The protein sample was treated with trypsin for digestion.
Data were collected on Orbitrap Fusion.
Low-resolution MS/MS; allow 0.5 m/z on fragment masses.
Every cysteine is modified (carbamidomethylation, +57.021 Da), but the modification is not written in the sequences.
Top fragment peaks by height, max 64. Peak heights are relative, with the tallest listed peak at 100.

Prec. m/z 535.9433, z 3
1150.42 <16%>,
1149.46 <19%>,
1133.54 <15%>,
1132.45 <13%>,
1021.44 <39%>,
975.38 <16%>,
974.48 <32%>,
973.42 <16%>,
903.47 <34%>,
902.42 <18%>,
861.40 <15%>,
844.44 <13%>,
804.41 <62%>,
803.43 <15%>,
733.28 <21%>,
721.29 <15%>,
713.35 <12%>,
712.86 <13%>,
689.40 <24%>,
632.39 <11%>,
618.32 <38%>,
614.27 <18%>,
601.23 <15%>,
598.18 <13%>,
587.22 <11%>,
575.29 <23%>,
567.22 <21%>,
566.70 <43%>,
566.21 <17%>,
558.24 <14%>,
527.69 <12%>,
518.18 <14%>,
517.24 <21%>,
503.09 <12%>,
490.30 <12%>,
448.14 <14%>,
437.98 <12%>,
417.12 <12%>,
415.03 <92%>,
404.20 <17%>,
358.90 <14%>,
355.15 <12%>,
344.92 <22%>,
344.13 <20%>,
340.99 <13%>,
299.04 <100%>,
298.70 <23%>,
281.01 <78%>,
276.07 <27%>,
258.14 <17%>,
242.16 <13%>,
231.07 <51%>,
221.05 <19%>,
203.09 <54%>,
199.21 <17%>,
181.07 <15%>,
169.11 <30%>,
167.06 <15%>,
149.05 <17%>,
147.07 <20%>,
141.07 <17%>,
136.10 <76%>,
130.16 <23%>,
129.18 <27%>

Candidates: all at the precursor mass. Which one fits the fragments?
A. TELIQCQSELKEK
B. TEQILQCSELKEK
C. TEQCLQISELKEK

A fits best.

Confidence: 99%
Labelled peaks:
y1	147.07
y2	276.07
y3	404.20
y4	517.24
y6	733.28
y7	861.40
y8	1021.44
y9	1149.46
y9^2	575.29
b2	231.07
b3	344.13
y2-H2O	258.14
y9-NH3	1132.45
b5-H2O	567.22
b12-H2O^2	721.29
a2	203.09
y9 13C	1150.42